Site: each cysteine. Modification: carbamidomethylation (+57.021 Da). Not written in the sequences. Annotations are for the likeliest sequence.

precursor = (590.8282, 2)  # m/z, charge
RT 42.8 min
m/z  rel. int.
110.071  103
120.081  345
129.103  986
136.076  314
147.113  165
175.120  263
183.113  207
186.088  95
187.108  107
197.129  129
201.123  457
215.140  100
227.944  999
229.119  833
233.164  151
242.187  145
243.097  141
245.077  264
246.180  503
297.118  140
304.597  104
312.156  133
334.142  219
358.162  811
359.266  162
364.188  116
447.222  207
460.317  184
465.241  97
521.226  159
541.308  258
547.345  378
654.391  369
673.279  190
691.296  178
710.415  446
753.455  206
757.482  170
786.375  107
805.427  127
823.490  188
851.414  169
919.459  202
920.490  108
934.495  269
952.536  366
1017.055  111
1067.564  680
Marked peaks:
imm(Y): 136.076
internal-TI-H2O: 197.129
a2: 201.123
internal-TI: 215.140
b2: 229.119
internal-IK: 242.187
internal-DE: 245.077
y2: 246.180
b3: 358.162
y3: 359.266
internal-LYS: 364.188
y4: 460.317
internal-DELY: 521.226
y5: 547.345
y6: 710.415
y7: 823.490
y8: 952.536
y9: 1067.564
Top candidate: IDELYSTIKV
Certainty: confident
Other candidates: -
Modified residues: none
Elemental formula: C54H89N11O18
Precursor mass error: +2.7 ppm
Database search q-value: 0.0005

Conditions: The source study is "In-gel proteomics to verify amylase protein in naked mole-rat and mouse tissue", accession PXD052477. The study's record names Mus musculus and Heterocephalus glaber. Conditions of this sample: extract: in-gel tryptic digest. The enzyme used for digestion was trypsin. For these measurements the instrument was Orbitrap Exploris 480 and fragmentation was done by HCD.